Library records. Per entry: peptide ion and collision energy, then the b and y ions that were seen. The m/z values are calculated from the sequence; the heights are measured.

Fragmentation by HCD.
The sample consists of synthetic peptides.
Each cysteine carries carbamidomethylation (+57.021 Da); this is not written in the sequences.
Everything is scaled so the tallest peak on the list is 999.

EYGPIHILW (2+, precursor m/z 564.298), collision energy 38
205.097, int 999 [y1] | 293.113, int 67 [b2] | 318.181, int 200 [y2] | 389.734, int 33 [y6++] | 568.324, int 200 [y4] |
697.330, int 250 [b6] | 778.461, int 50 [y6] | 810.414, int 183 [b7] | 835.482, int 166 [y7] | 923.499, int 50 [b8] |
998.546, int 17 [y8]

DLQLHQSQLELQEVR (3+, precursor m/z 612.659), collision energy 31
175.119, int 220 [y1] | 229.118, int 290 [b2] | 266.148, int 20 [y4++] | 274.187, int 350 [y2] | 322.690, int 20 [y5++] |
357.177, int 160 [b3] | 368.193, int 30 [b6++] | 403.230, int 280 [y3] | 411.709, int 70 [b7++] | 470.261, int 40 [b4] |
475.738, int 120 [b8++] | 531.289, int 649 [y4] | 532.280, int 280 [b9++] | 607.320, int 130 [b5] | 644.373, int 999 [y5] |
683.857, int 140 [y11++] | 735.378, int 120 [b6] | 740.399, int 30 [y12++] | 773.415, int 729 [y6] | 804.429, int 150 [y13++] |
822.410, int 150 [b7] | 886.499, int 410 [y7] | 950.469, int 360 [b8] | 1014.558, int 30 [y8] | 1063.553, int 110 [b9] |
1101.590, int 90 [y9] | 1192.596, int 110 [b10] | 1229.648, int 80 [y10]

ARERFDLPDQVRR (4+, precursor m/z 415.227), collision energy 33
175.119, int 220 [y1] | 215.648, int 30 [y3++] | 228.146, int 20 [b2] | 257.148, int 100 [b4++] | 257.480, int 30 [y6+++] |
279.677, int 619 [y4++] | 331.220, int 20 [y2] | 337.191, int 40 [y5++] | 357.188, int 40 [b3] | 385.717, int 500 [y6++] |
388.196, int 999 [b6++] | 434.574, int 50 [y10+++] | 442.259, int 340 [y7++] | 444.738, int 300 [b7++] | 477.588, int 100 [y11+++] |
495.264, int 40 [b12+++] | 499.773, int 80 [y8++] | 513.289, int 240 [b4] | 550.778, int 500 [b9++] | 573.307, int 60 [y9++] |
614.807, int 40 [b10++] | 673.374, int 30 [y5]

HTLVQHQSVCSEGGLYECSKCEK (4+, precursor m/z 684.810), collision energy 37
147.113, int 420 [y1] | 239.114, int 849 [b2] | 276.155, int 120 [y2] | 290.166, int 130 [b5++] | 352.198, int 110 [b3] |
358.696, int 140 [b6++] | 406.175, int 190 [y6++] | 422.725, int 370 [b7++] | 436.186, int 669 [y3] | 451.266, int 200 [b4] |
466.241, int 280 [b8++] | 515.775, int 240 [b9++] | 552.228, int 150 [y8++] | 564.281, int 330 [y4] | 579.325, int 699 [b5] |
595.790, int 340 [b10++] | 608.770, int 100 [y9++] | 639.306, int 230 [b11++] | 651.313, int 549 [y5] | 665.792, int 120 [y11++] |
703.828, int 140 [b12++] | 716.384, int 300 [b6] | 730.313, int 160 [y12++] | 732.338, int 270 [b13++] | 760.849, int 609 [b14++] |
773.829, int 100 [y13++] | 811.344, int 999 [y6] | 817.391, int 140 [b15++] | 844.442, int 110 [b7] | 853.845, int 130 [y14++] |
931.474, int 120 [b8] | 940.386, int 829 [y7] | 1030.543, int 210 [b9] | 1103.450, int 799 [y8] | 1216.534, int 80 [y9] |
1273.555, int 180 [y10] | 1330.577, int 210 [y11]

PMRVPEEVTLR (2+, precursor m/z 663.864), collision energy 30
175.119, int 709 [y1] | 229.101, int 70 [b2] | 385.202, int 430 [b3] | 420.208, int 70 [b7++] | 484.270, int 140 [b4] |
488.319, int 300 [y4] | 520.266, int 60 [b9++] | 549.817, int 160 [y9++] | 615.337, int 160 [y10++] | 617.362, int 260 [y5] |
710.365, int 240 [b6] | 839.408, int 420 [b7] | 843.457, int 999 [y7] | 938.476, int 200 [b8] | 942.525, int 470 [y8] |
1039.524, int 150 [b9] | 1152.608, int 260 [b10]

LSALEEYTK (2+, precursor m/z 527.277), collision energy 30
147.113, int 50 [y1] | 201.123, int 460 [b2] | 248.160, int 80 [y2] | 272.160, int 110 [b3] | 385.245, int 20 [b4] |
391.700, int 50 [y6++] | 411.224, int 150 [y3] | 427.219, int 40 [y7++] | 470.735, int 50 [y8++] | 540.266, int 190 [y4] |
669.309, int 460 [y5] | 782.393, int 460 [y6] | 853.430, int 999 [y7] | 940.462, int 979 [y8]

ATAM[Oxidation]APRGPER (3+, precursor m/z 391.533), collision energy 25
173.092, int 110 [b2] | 175.119, int 30 [y1] | 356.198, int 40 [y6++] | 391.717, int 120 [y7++] | 465.235, int 210 [y8++] |
500.753, int 999 [y9++] | 551.277, int 420 [y10++]

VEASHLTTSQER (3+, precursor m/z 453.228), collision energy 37
175.119, int 250 [y1] | 229.118, int 120 [b2] | 262.627, int 10 [b5++] | 304.162, int 50 [y2] | 432.220, int 50 [y3] |
486.249, int 130 [y8++] | 519.252, int 160 [y4] | 524.246, int 20 [b5] | 529.765, int 40 [y9++] | 565.283, int 30 [y10++] |
620.300, int 310 [y5] | 629.805, int 20 [y11++] | 721.348, int 999 [y6] | 834.432, int 709 [y7] | 971.490, int 50 [y8] |
1058.522, int 30 [y9]

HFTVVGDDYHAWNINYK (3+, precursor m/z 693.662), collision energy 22
285.135, int 666 [b2] | 523.264, int 166 [y8++] | 586.262, int 333 [b10++] | 604.796, int 666 [y9++] | 621.781, int 333 [b11++] |
837.425, int 166 [y6] | 871.394, int 333 [b8] | 897.926, int 999 [y15++] | 908.462, int 333 [y7] | 971.460, int 333 [y16++]

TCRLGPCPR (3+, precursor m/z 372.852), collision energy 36
175.119, int 879 [y1] | 265.131, int 180 [y4++] | 272.172, int 999 [y2] | 350.184, int 220 [y6++] | 418.187, int 290 [b3] |
428.235, int 200 [y7++] | 432.202, int 490 [y3] | 508.250, int 719 [y8++] | 529.255, int 480 [y4] | 586.277, int 739 [y5] |
588.292, int 220 [b5] | 699.361, int 410 [y6]

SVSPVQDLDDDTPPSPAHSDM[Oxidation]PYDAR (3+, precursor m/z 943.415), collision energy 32
175.119, int 90 [y1] | 187.108, int 390 [b2] | 246.156, int 919 [y2] | 274.140, int 140 [b3] | 361.183, int 40 [y3] |
371.193, int 40 [b4] | 470.261, int 40 [b5] | 524.246, int 10 [y4] | 554.230, int 90 [y9++] | 598.320, int 10 [b6] |
621.299, int 180 [y5] | 638.275, int 140 [y11++] | 681.791, int 30 [y12++] | 730.317, int 80 [y13++] | 768.334, int 160 [y6] |
778.844, int 999 [y14++] | 829.367, int 210 [y15++] | 883.361, int 40 [y7] | 886.881, int 80 [y16++] | 944.394, int 120 [y17++] |
970.393, int 240 [y8] | 1001.908, int 150 [y18++] | 1058.450, int 120 [y19++] | 1107.452, int 120 [y9] | 1115.963, int 160 [y20++] |
1178.490, int 20 [y10] | 1179.993, int 110 [y21++] | 1229.527, int 60 [y22++] | 1275.542, int 160 [y11] | 1278.053, int 60 [y23++] |
1321.569, int 20 [y24++] | 1362.574, int 40 [y12] | 1459.627, int 80 [y13] | 1556.680, int 100 [y14] | 1657.728, int 20 [y15]

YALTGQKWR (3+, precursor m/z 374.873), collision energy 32
175.119, int 357 [y1] | 235.108, int 143 [b2] | 337.690, int 285 [y5++] | 361.198, int 428 [y2] | 388.214, int 749 [y6++] |
444.756, int 178 [y7++] | 480.275, int 143 [y8++] | 489.293, int 428 [y3] | 617.352, int 178 [y4] | 674.373, int 820 [y5] |
775.421, int 999 [y6]